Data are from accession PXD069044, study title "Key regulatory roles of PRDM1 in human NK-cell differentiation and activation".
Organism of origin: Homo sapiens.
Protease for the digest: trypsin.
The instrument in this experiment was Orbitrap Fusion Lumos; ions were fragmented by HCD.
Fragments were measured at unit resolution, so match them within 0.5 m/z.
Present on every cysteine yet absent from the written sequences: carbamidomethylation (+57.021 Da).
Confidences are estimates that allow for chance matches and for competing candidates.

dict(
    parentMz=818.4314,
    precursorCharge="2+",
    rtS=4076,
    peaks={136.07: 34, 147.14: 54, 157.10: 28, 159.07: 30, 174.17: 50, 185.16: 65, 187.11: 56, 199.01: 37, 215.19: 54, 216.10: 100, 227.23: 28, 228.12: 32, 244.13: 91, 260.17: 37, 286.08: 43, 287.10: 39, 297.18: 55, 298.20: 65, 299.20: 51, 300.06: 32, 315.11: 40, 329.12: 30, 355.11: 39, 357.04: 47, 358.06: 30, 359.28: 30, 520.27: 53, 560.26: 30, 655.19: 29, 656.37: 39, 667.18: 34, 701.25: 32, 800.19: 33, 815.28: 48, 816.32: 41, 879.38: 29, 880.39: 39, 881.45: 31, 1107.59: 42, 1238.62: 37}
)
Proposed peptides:
  NTVLTTMHAFPYIK | near certain, 99%
PTMs: none
Formula: C76H118N18O20S
Theoretical neutral mass: 1634.8490 Da
Mass error: -0.5 ppm
Explained intensity: 29%
Cleavages seen: 6 of 13
Protein's organism: Homo sapiens
Neutral mass: 1634.848 Da
Stretches of unproven order: N1-T2, L4-T5, T6-F10, P11-Y12
Peaks accounted for:
ion	m/z
imm Y	136.07
y1	147.14
b2-NH3	199.01
b2	216.10
y2	260.17
b3-H2O	297.18
b3	315.11
y4	520.27
b8-H2O	880.39
y9	1107.59